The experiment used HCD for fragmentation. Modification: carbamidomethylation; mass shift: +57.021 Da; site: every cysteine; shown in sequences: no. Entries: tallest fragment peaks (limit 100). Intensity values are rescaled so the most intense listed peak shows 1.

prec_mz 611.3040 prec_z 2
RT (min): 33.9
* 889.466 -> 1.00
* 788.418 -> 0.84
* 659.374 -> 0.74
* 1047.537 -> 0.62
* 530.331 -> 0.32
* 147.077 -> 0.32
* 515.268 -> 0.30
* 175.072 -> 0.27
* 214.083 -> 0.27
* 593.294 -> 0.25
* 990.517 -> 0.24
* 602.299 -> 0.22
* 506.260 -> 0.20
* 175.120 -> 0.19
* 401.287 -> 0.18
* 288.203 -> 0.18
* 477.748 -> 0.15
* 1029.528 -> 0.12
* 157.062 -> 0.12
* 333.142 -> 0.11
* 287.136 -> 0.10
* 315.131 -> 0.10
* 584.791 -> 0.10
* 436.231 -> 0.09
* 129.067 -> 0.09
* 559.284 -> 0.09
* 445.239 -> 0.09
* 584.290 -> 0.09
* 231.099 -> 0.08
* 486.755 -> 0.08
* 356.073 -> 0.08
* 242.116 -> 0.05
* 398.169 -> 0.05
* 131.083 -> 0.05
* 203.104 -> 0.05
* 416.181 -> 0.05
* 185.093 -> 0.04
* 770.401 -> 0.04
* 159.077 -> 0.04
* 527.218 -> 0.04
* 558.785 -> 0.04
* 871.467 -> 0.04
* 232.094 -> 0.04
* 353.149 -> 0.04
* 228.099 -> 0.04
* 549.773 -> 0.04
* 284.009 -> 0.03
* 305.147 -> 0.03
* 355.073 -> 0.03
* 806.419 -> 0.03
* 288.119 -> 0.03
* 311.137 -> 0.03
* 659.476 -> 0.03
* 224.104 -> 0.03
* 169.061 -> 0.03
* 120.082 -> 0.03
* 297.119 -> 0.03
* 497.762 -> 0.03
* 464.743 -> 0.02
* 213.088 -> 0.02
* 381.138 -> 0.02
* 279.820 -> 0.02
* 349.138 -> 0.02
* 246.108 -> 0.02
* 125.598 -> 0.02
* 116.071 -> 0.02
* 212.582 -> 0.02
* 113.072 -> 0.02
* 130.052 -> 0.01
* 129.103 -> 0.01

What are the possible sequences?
{"SSGTTEEELLR": "confident, 99%"}

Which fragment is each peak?
  131.083 internal-GT-CO
  147.077 a2
  157.062 b2-H2O
  159.077 internal-GT
  175.072 b2
  175.120 y1
  185.093 internal-TT-H2O
  203.104 internal-TT
  213.088 internal-TE-H2O
  214.083 b3-H2O
  228.099 internal-SGT-H2O
  231.099 internal-TE
  232.094 b3
  246.108 internal-SGT
  288.203 y2
  305.147 a4
  315.131 b4-H2O
  333.142 b4
  401.287 y3
  416.181 b5-H2O
  436.231 y7-H2O++
  445.239 y7++
  486.755 y8-H2O++
  515.268 y9-H2O++
  530.331 y4
  558.785 y10-H2O++
  602.299 precursor-H2O++
  659.374 y5
  770.401 y6-H2O
  788.418 y6
  889.466 y7
  990.517 y8
  1029.528 y9-H2O
  1047.537 y9

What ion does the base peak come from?
m/z 889.466, ion y7, the last 7 residues (TEEELLR), charge 1+.

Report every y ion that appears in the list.
y1, y2, y3, y4, y5, y6, y7, y8 and y9.

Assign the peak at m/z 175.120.
That's y1 at m/z 175.120, in other words the last residue (R), charge 1+.